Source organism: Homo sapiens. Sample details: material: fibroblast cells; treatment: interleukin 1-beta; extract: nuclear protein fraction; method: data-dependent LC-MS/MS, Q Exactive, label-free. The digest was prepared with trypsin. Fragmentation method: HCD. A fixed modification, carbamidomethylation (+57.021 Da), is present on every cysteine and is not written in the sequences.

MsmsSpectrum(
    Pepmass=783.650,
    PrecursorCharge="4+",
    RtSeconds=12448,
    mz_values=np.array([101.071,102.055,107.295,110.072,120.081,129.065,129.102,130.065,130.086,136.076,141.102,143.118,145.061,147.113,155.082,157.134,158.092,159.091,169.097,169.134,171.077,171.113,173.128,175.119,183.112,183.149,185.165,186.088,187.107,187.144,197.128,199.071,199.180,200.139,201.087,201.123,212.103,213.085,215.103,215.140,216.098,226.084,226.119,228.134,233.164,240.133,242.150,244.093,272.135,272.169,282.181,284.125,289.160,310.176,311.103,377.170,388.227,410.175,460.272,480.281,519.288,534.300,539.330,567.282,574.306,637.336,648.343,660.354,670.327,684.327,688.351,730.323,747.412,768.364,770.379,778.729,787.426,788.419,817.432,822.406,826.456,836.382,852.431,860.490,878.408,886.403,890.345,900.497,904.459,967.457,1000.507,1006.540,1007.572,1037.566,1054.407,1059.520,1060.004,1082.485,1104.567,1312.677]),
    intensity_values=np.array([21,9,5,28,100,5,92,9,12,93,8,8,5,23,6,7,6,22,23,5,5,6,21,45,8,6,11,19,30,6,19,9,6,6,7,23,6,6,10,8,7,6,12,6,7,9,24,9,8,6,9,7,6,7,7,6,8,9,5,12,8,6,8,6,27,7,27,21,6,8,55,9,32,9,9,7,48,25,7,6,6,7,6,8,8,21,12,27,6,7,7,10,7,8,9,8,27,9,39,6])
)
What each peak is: 175.119 = y1 +R | 289.160 = y2 +N | 388.227 = y3 +V | 574.306 = y4 +W | 688.351 = y5 +N | 787.426 = y6 +V | 900.497 = y7 +I | 904.459 = y24^3 | 534.300 = b4 | 648.343 = b5 +N | 747.412 = b6 +V | 860.490 = b7 +L | 1104.567 = b9 +ED | 852.431 = b15^2 | 1060.004 = b19^2 | 158.092 = y1-NH3 | 272.135 = y2-NH3 | 102.055 = Imm-E | 136.076 = Imm-Y | 159.091 = Imm-W
Proposed sequence: RYTLNVLEDLGDGQ[Deamidated]KANDDIIVNWVNR
Reliability: 70%
Next best: RYTLNVLEDLGDGQKAN[Deamidated]DDIIVNWVNR - 30%
The peaks do not settle the modification site.
Organism: Homo sapiens
Measured neutral mass: 3130.571 Da